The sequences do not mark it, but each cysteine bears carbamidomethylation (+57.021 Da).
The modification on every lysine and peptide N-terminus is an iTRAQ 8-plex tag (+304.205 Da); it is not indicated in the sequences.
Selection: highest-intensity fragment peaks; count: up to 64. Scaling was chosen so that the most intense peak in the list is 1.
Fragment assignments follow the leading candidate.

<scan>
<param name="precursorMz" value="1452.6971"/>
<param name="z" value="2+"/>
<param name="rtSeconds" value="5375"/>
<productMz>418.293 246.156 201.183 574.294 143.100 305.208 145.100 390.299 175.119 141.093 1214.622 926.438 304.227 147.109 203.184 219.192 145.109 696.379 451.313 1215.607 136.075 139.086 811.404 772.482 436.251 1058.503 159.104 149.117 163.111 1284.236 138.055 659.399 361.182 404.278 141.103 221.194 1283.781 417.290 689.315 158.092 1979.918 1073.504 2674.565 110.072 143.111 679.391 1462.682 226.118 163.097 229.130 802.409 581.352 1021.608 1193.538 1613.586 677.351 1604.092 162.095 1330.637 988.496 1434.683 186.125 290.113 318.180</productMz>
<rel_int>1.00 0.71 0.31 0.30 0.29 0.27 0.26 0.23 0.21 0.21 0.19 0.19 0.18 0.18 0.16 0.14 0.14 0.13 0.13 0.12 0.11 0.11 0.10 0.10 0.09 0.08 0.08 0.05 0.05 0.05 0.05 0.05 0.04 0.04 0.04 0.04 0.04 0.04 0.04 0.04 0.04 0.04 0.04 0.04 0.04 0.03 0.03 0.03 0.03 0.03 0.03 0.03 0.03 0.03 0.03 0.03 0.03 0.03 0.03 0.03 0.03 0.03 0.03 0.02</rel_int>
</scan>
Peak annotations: 175.12 [y1]; 246.16 [y2]; 361.18 [y3]; 574.29 [y5]; 689.32 [y6]; 802.41 [y7]; 1058.50 [y10]; 1214.62 [y12]; 418.29 [b1]; 581.35 [b2]; 696.38 [b3]; 811.40 [b4]; 926.44 [b5]; 1073.50 [b6]; 1462.68 [b9]; 158.09 [y1-NH3]; 229.13 [y2-NH3]; 1330.64 [b8-H2O]; 390.30 [a1]; 1434.68 [a9]; 136.08 [Imm-Y]
ID: IYDDDFFQNLDGVANALDNVDAR
Match confidence: 0.99
Could also be: -
Mods: only the fixed ones; Share of listed intensity explained: 49%; Cleavages seen: 15 of 22; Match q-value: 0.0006; From protein: Ubiquitin-like modifier-activating enzyme 1 (UBA1, P22314); Residues whose order the peaks leave open: F7-N9, L10-D11, G12-V13, A14-A16, N19-V20

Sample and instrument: The sample originates from Homo sapiens. The peptides result from digestion with trypsin. Instrument of acquisition: Q Exactive.